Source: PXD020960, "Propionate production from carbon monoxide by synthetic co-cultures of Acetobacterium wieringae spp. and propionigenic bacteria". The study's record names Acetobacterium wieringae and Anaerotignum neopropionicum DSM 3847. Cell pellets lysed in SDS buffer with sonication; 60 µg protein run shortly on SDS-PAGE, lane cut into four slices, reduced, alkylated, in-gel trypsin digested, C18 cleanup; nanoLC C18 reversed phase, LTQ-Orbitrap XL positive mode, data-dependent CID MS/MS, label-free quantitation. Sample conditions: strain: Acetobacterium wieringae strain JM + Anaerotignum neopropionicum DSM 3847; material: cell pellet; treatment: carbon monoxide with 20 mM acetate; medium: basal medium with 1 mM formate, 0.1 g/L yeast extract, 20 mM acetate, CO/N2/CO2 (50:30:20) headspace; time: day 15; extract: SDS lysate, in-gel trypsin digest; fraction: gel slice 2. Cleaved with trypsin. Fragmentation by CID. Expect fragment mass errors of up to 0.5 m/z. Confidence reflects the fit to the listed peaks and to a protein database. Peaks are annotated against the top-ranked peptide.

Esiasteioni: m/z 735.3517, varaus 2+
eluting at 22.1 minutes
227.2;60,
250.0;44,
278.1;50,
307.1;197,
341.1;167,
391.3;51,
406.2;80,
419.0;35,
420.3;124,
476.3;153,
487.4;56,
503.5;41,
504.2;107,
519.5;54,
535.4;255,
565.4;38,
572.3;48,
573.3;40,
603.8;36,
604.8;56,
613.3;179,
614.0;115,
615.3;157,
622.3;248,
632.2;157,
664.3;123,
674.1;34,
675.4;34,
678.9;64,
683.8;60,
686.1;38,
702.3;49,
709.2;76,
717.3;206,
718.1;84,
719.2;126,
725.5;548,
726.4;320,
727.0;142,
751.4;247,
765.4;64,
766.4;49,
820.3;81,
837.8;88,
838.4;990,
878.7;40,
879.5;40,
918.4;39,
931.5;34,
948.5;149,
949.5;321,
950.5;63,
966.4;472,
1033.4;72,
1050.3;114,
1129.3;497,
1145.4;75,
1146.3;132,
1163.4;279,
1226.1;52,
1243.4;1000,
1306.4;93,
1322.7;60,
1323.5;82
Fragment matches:
y2 +C[Carbamidomethyl]K: 307.1
y3 +I: 420.3
y4 +D: 535.4
y5 +E: 664.3
y6 +S: 751.4
y7 +S: 838.4
y8 +Q: 966.4
y9 +Y: 1129.3
y9²⁺: 565.4
y10 +N: 1243.4
y10²⁺: 622.3
y11²⁺ +I: 678.9
b2 +LI: 227.2
b3 +N: 341.1
b4 +Y: 504.2
b5 +Q: 632.2
b6 +S: 719.2
b9 +SED: 1050.3
b10 +I: 1163.4
b11 +C[Carbamidomethyl]: 1323.5
y7-H2O: 820.3
y10-H2O²⁺: 613.3
b4-NH3: 487.4
b5-NH3: 615.3
b6-NH3: 702.3
b8-NH3: 918.4
b9-NH3: 1033.4
b10-H2O: 1145.4
b11-NH3: 1306.4
a4: 476.3
Top candidate: LINYQSSEDIC[Carbamidomethyl]K
Certainty: very strong, 99%
Modified residues: carbamidomethylation on C11; Calculated monoisotopic mass: 1468.6868 Da; Precursor error: +1.4 ppm; Bond coverage: 11 of 11; Taxon: Acetobacterium wieringae; Neutral mass: 1468.689 Da; Residues the ladder does not order: none